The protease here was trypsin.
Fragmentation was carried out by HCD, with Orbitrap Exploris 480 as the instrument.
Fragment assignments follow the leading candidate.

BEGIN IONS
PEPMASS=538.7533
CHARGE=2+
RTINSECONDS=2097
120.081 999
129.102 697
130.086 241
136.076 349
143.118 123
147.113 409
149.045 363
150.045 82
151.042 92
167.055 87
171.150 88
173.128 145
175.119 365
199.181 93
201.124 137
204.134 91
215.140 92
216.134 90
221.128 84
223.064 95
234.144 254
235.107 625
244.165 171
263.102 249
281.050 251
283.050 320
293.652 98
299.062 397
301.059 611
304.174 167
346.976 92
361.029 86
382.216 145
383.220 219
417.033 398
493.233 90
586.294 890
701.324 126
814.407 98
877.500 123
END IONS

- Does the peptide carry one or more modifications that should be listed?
  No modifications to list.

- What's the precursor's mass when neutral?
  1075.492 Da, from (m/z − 1.00728) × 2.

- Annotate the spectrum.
  - 175.119: y1 +R
- 586.294: y5
- 293.652: y5^2+
- 701.324: y6 +D
- 814.407: y7 +L
- 263.102: b2 +DF
- 235.107: a2
- 120.081: imm(F)

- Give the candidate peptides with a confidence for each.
  DFLDPAQDR - 0.98

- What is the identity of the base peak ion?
  Peak at m/z 120.081, assigned imm(F): the immonium ion of phenylalanine.

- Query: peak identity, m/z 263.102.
  The peak at m/z 263.102 is the ion b2, which here means the first 2 residues (DF), charge 1+.